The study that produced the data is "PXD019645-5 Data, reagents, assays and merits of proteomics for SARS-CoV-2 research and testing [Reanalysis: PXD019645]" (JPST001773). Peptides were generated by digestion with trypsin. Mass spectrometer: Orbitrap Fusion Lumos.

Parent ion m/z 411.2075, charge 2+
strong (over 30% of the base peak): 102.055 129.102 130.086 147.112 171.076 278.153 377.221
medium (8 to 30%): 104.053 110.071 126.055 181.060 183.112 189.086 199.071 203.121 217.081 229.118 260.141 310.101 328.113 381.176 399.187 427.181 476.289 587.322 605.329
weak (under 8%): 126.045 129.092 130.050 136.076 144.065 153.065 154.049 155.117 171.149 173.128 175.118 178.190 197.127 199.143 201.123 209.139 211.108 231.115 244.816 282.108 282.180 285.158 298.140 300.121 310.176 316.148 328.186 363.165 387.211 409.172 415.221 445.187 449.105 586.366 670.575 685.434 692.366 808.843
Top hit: ESEVVMK, secure, 99%
Elemental formula: C34H60N8O13S
Calculated monoisotopic mass: 820.4001 Da
Intensity explained: 72%
Bonds covered: 6 of 6
Precursor neutral mass: 820.400 Da
Peak labels: 102.055: a_1, 104.053: immonium M, 129.102: y_1-H2O, 130.086: y_1-NH3, 147.112: y_1, 171.149: int(VV-CO), 189.086: a_2, 199.071: b_2-H2O, 199.143: int(VV), 201.123: int(EV-CO), 203.121: int(VM-CO), 211.108: int(EV-H2O), 217.081: b_2, 229.118: int(EV), 231.115: int(VM), 260.141: y_2-H2O, 278.153: y_2, 298.140: int(SEV-H2O), 310.176: int(EVV-H2O), 316.148: int(SEV), 328.113: b_3-H2O, 328.186: int(EVV), 377.221: y_3, 415.221: int(SEVV), 427.181: b_4-H2O, 445.187: b_4, 476.289: y_4, 587.322: y_5-H2O, 605.329: y_5, 692.366: y_6